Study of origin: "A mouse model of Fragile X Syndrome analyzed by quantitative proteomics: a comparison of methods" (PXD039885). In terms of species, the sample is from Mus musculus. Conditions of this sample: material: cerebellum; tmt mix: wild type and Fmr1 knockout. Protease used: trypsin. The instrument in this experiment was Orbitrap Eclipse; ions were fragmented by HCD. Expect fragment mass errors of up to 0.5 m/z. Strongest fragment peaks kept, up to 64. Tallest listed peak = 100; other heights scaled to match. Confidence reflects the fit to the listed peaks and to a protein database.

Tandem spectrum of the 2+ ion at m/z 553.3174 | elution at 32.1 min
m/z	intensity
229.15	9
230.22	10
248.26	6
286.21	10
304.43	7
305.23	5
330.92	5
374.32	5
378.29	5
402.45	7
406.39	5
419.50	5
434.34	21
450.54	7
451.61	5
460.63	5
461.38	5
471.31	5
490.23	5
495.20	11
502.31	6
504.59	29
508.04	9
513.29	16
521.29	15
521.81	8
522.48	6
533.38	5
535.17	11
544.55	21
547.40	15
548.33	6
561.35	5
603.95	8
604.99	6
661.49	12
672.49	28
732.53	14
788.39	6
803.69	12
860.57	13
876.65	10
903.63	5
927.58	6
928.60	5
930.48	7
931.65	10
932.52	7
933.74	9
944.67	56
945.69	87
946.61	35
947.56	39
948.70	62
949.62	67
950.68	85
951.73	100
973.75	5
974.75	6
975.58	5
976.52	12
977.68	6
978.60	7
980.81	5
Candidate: [TMTpro]-EGLGAAGAR 0.90
Modified residues: a TMTpro tag on the N-terminus
Formula: C40[13C]7H81N13[15N]2O15
Calculated monoisotopic mass: 1104.6212 Da
Error: -0.9 ppm
Backbone bonds with an ion: 7 of 8
Precursor neutral mass: 1104.620 Da
Stretches of unproven order: G2-L3
Marked peaks:
672.49	y8
544.55	parent-H2O²⁺
434.34	b1
732.53	b5
860.57	b7
803.69	b6
661.49	b4
931.65	b8
286.21	y3-NH3
229.15	y2-NH3
932.52	b8 M+1
502.31	y6
406.39	a1
374.32	y4
903.63	a8